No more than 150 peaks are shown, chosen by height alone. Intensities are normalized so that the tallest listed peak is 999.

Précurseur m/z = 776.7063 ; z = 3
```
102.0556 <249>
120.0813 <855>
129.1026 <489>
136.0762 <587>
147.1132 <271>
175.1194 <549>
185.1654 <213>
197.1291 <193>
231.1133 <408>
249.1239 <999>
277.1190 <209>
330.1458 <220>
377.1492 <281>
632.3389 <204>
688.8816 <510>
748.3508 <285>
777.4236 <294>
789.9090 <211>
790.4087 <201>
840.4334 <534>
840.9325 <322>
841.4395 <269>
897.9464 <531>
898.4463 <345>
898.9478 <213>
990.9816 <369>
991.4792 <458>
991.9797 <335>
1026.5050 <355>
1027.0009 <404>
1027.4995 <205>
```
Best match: EFAGEDTSDLFLEERETALR (highly likely)
Formula: C100H154N26O38; Theoretical neutral mass: 2327.0917 Da; Matched intensity: 74%; Bond coverage: 8 of 19; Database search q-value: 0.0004; Observed mass: 2327.097 Da
Marked peaks: y1 (175.1194), y10++ (632.3389), y11++ (688.8816), y13++ (789.9090), y14++ (840.4334), y15++ (897.9464), y17++ (990.9816), y18++ (1026.5050), b2 (277.1190), b3-H2O (330.1458), a1 (102.0556), a2 (249.1239), Imm-F (120.0813), y13++ iso1 (790.4087), y14++ iso1 (840.9325), y14++ iso2 (841.4395), y15++ iso1 (898.4463), y15++ iso2 (898.9478), y17++ iso1 (991.4792), y17++ iso2 (991.9797), y18++ iso1 (1027.0009), y18++ iso2 (1027.4995)

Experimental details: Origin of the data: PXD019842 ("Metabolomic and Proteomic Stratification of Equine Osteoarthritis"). The biological source of the sample is Equus caballus. Experimental condition: material: synovial fluid; extract: ProteoMiner depleted. Protease: trypsin. MS/MS acquired on Q Exactive.